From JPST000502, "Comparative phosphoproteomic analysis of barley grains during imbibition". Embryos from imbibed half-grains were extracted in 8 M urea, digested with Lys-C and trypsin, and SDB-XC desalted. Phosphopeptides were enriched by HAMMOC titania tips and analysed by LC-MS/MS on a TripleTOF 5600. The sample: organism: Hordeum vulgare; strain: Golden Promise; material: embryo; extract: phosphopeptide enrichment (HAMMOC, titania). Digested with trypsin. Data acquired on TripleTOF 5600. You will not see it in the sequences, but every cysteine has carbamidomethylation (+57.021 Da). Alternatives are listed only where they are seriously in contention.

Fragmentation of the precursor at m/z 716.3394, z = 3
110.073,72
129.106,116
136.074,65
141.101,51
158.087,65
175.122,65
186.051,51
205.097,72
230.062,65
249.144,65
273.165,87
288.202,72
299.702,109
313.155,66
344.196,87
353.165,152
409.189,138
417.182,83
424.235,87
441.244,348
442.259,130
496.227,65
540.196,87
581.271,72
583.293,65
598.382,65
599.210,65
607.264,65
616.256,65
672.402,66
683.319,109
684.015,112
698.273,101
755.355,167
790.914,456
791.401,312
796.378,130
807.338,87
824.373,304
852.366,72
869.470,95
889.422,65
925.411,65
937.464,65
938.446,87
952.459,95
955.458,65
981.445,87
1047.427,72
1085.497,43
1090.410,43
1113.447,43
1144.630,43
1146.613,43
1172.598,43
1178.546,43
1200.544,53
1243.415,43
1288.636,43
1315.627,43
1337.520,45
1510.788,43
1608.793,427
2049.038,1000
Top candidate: RHDTQGELPRDFGVPAS[Phospho]GK
Confidence: highly likely
Not ruled out: none in contention
Elemental formula: C88H140N29O32P
Theoretical neutral mass: 2145.9957 Da
Error: +0.3 ppm
Share of listed intensity explained: 27%
Bond coverage: 5 of 18
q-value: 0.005
Neutral mass: 2145.996 Da
Fragment annotation: H immonium at 110.073 | b(3)^2+ at 205.097 | y(4)-98 at 344.196 | b(3) at 409.189 | y(5)-98 at 441.244 | b(13)^2+ at 755.355 | b(14)-17^2+ at 796.378 | b(7)-17 at 807.338 | b(7) at 824.373 | b(8) at 937.464 | b(10)-18 at 1172.598 | b(14) at 1608.793